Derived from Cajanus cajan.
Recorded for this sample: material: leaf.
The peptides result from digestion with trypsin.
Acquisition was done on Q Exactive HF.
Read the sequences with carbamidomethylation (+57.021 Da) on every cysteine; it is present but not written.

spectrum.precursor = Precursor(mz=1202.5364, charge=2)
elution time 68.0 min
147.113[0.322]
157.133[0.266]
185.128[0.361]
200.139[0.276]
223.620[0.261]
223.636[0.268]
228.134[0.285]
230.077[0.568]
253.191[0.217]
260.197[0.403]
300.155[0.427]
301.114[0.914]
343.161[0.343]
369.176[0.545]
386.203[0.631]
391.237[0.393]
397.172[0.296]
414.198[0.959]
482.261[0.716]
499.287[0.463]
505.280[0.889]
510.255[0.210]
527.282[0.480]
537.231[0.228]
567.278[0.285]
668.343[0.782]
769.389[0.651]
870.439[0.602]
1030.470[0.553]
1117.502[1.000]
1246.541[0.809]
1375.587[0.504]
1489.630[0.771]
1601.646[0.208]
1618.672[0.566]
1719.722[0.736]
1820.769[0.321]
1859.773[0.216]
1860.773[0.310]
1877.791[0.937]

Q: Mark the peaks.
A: {"147.11": "y1 +K", "260.20": "y2 +L", "391.24": "y3 +M", "505.28": "y4 +N", "668.34": "y5 +Y", "769.39": "y6 +T", "870.44": "y7 +T", "1030.47": "y8 +C", "1117.50": "y9 +S", "1246.54": "y10 +E", "1375.59": "y11 +E", "1489.63": "y12 +N", "1618.67": "y13 +E", "1719.72": "y14 +T", "1820.77": "y15 +T", "1877.79": "y16 +G", "185.13": "b2 +IA", "300.16": "b3 +D", "414.20": "b4 +N", "527.28": "b5 +L", "1601.65": "y13-NH3", "1859.77": "y16-H2O", "1860.77": "y16-NH3", "397.17": "b4-NH3", "510.26": "b5-NH3", "567.28": "b6-NH3", "157.13": "a2", "386.20": "a4", "499.29": "a5", "200.14": "internal NL-CO", "228.13": "internal NL", "230.08": "internal DN", "301.11": "internal ADN", "343.16": "internal DNL"}

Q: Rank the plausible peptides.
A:
- IADNLGTTENEESCTTYNMLK | secure